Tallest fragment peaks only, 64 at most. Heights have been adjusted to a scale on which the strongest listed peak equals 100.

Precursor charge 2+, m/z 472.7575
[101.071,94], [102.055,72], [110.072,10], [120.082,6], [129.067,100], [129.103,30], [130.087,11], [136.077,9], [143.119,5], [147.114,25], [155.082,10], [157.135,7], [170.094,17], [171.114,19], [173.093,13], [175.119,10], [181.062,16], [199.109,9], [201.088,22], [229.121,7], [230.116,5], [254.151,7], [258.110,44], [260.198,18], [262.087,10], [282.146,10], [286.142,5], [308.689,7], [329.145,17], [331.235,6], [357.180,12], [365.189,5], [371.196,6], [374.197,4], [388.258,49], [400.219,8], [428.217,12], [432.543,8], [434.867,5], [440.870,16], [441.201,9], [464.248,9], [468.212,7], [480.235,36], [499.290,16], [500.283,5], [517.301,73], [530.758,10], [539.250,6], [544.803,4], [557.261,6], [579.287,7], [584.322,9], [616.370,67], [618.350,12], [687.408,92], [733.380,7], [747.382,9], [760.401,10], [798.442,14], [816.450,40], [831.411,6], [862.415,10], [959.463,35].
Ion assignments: [(147.114, "y1 +K"), (260.198, "y2 +I"), (331.235, "y3 +A"), (388.258, "y4 +G"), (517.301, "y5 +E"), (616.370, "y6 +V"), (308.689, "y6^2+"), (687.408, "y7 +A"), (816.450, "y8 +E"), (129.067, "b2 +GA"), (258.110, "b3 +E"), (329.145, "b4 +A"), (428.217, "b5 +V"), (557.261, "b6 +E"), (129.103, "y1-18"), (130.087, "y1-17"), (499.290, "y5-18"), (798.442, "y8-18"), (400.219, "y8-17^2+"), (539.250, "b6-18"), (101.071, "a2"), (230.116, "a3"), (464.248, "prec-17^2+"), (143.119, "int. AV-28"), (171.114, "int. AV"), (173.093, "int. AE-28"), (201.088, "int. AE"), (229.121, "int. VE"), (286.142, "int. VEG"), (357.180, "int. AVEG"), (371.196, "int. AEAV"), (102.055, "imm(E)")]
Proposed sequence: GAEAVEGAIK (95%); GAEAVEGALK (5%)
I/L variants: identical fragment masses.
PTMs: none | Elemental formula: C40H69N11O15 | Calculated monoisotopic mass: 943.4975 Da | Mass error: +3.2 ppm | Share of listed intensity explained: 73% | Backbone bonds with an ion: 8 of 9

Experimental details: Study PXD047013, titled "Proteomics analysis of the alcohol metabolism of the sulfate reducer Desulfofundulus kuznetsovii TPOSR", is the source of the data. The sample comes from Desulfofundulus sp. TPOSR. The sample: strain: TPOSR (DSM 110707); genome: GCF_011393055.1; material: cells; time: mid-exponential phase. Cleaved with trypsin. For these measurements the instrument was Orbitrap Exploris 480 and fragmentation was done by HCD.